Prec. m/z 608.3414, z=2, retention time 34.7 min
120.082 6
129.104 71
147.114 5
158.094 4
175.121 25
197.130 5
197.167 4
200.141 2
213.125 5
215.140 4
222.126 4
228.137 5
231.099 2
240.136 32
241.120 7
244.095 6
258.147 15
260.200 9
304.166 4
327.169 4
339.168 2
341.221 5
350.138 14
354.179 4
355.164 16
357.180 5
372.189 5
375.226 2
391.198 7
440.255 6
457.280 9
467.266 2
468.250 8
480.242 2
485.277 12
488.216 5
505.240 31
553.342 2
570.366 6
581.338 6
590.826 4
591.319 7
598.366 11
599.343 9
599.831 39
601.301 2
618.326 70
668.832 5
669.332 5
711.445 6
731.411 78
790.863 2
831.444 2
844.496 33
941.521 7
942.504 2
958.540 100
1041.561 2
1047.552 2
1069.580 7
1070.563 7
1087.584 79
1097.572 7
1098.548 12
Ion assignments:
mz,ion
175.121,y1 +R
304.166,y2 +E
391.198,y3 +S
505.240,y4 +N
618.326,y5 +L
731.411,y6 +L
844.496,y7 +L
958.540,y8 +N
1087.584,y9 +E
258.147,b2 +KE
372.189,b3 +N
485.277,b4 +L
598.366,b5 +L
711.445,b6 +L
1041.561,b9 +NSE
158.094,y1-NH3
488.216,y4-NH3
601.301,y5-NH3
941.521,y8-NH3
1069.580,y9-H2O
1070.563,y9-NH3
240.136,b2-H2O
241.120,b2-NH3
354.179,b3-H2O
355.164,b3-NH3
467.266,b4-H2O
468.250,b4-NH3
581.338,b5-NH3
457.280,a4
570.366,a5
599.343,p-H2O 2+
599.831,p-NH3 2+
200.141,int. NL-CO
228.137,int. NL
244.095,int. EN
339.168,int. ENL-H2O
341.221,int. NLL
357.180,int. ENL
Hits: {"KENLLLNSER": 0.99}
Modified residues: none
Formula: C51H90N16O18
Theoretical neutral mass: 1214.6619 Da
Matched intensity: 78%
Source protein: Carbohydrate sulfotransferase 9 (CHST9, Q7L1S5)
Protein positions: 94-103
Protein's organism: Homo sapiens
Observed mass: 1214.668 Da
Order not shown by the fragments: none

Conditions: Species: Homo sapiens. The proteins underwent trypsin digestion. Tandem mass spectra were obtained by HCD.